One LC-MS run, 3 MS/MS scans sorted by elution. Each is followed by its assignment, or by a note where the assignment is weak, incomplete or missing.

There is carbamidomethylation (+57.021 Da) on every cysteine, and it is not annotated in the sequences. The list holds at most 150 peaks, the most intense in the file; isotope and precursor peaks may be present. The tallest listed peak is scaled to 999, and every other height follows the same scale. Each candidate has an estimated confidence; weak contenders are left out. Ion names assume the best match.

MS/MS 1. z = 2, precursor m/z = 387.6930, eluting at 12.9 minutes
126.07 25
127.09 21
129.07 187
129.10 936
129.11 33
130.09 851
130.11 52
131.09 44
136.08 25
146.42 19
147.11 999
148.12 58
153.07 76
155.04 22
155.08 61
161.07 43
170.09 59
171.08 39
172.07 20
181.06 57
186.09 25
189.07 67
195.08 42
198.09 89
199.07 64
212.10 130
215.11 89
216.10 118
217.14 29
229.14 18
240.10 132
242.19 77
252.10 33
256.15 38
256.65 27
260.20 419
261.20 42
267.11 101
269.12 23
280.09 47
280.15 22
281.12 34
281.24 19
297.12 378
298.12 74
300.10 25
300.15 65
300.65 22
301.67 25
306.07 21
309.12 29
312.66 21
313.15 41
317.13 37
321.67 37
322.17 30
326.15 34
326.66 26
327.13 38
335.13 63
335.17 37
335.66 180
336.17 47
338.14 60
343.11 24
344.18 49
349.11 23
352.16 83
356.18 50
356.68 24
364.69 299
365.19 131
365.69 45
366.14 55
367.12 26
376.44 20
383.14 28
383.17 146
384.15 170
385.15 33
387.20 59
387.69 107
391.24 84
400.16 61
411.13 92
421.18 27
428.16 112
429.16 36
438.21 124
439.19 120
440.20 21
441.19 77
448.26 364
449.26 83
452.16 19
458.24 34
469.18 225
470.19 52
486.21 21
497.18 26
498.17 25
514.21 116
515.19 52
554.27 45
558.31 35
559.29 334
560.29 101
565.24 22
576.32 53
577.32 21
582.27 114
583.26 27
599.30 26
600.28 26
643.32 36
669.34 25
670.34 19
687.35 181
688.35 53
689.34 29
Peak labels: 147.11 y1 +K, 260.20 y2 +L, 391.24 y3 +M, 448.26 y4 +G, 576.32 y5 +Q, 199.07 b2 +N[Ammonia-loss]T, 327.13 b3 +Q, 384.15 b4 +G, 515.19 b5 +M, 129.10 y1-H2O, 130.09 y1-NH3, 242.19 y2-H2O, 559.29 y5-NH3, 280.15 y5-NH3++, 181.06 b2-H2O, 309.12 b3-H2O, 366.14 b4-H2O, 367.12 b4-NH3, 497.18 b5-H2O, 498.17 b5-NH3, 171.08 a2, 387.69 precursor++, 317.13 internal QGM, 130.11 y1-H2O isotope, 131.09 y1-NH3 isotope, 148.12 y1 isotope, 261.20 y2 isotope, 385.15 b4 isotope, 449.26 y4 isotope, 560.29 y5-NH3 isotope, 577.32 y5 isotope
Suggested sequence: N[Ammonia-loss]TQGMLK 0.65

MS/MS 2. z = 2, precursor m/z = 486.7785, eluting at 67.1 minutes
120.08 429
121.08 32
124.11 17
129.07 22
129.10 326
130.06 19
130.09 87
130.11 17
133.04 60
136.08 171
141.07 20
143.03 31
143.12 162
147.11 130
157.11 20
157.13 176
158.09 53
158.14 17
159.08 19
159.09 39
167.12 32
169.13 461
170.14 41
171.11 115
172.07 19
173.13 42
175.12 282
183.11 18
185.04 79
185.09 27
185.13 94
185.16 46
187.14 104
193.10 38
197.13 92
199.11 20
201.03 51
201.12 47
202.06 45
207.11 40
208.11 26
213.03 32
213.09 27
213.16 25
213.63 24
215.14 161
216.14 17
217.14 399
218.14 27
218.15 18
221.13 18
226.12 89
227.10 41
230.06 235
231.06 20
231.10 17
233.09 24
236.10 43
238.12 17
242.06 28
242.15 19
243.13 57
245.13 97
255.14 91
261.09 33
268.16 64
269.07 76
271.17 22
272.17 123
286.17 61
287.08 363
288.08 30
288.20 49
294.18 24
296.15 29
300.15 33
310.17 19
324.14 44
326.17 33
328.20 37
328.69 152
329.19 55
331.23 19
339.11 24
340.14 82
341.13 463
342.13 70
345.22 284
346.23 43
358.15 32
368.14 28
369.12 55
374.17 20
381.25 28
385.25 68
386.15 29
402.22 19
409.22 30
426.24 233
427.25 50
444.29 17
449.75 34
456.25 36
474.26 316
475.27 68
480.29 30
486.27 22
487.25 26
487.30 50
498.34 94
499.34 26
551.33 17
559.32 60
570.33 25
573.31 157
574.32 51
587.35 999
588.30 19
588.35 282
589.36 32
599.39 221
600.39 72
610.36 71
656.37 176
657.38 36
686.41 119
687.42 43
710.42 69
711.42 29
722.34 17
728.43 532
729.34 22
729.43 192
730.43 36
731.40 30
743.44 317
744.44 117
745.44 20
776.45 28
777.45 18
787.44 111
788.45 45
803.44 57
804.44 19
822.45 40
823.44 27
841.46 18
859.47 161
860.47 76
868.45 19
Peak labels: 175.12 y1 +R, 272.17 y2 +P, 385.25 y3 +L, 498.34 y4 +L, 599.39 y5 +T, 728.43 y6 +E, 859.47 y7 +M, 245.13 b2 +LM, 374.17 b3 +E, 588.30 b5 +TL, 157.11 y1-H2O, 158.09 y1-NH3, 255.14 y2-NH3, 710.42 y6-H2O, 841.46 y7-H2O, 217.14 a2, 218.14 a2 isotope, 499.34 y4 isotope, 600.39 y5 isotope, 711.42 y6-H2O isotope, 729.43 y6 isotope, 730.43 y6 2nd isotope, 860.47 y7 isotope
Suggested sequence: LMETLLPR 0.99
Explained intensity: 21%
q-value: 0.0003

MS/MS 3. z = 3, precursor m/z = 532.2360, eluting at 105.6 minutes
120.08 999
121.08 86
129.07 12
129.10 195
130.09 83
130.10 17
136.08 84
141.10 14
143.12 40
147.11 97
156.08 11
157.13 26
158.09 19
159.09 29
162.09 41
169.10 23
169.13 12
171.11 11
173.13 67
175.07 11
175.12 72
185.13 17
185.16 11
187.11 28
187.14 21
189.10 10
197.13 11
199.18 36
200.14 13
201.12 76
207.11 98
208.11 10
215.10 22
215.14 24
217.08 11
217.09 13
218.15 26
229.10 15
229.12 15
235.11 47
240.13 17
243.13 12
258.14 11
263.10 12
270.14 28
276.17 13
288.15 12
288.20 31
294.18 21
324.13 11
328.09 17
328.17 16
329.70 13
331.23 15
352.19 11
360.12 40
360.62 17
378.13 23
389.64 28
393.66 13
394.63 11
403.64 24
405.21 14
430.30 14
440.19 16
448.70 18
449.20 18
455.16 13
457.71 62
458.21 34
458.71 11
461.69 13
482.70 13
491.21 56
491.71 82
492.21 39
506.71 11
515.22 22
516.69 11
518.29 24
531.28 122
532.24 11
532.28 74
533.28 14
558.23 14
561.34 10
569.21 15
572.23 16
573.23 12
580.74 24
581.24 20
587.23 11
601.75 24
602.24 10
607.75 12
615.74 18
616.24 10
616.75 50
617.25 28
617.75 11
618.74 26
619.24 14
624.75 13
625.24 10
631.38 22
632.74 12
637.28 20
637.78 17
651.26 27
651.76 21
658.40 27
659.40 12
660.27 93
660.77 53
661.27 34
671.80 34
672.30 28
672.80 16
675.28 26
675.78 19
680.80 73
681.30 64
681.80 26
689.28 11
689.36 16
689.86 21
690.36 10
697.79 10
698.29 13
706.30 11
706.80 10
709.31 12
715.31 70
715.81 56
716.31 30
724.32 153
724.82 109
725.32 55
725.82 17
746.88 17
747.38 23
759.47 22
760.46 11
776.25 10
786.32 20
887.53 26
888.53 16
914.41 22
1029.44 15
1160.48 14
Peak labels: no assignments
Suggested sequence: unknown

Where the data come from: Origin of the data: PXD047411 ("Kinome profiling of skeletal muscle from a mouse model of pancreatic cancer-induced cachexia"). The origin of the sample is Mus musculus. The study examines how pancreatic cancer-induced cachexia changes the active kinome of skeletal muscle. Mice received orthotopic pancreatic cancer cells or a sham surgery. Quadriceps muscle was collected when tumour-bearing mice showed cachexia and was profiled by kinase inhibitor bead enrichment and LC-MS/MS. Proteins were cut into peptides with trypsin. For these measurements the instrument was Q Exactive HF and fragmentation was done by HCD.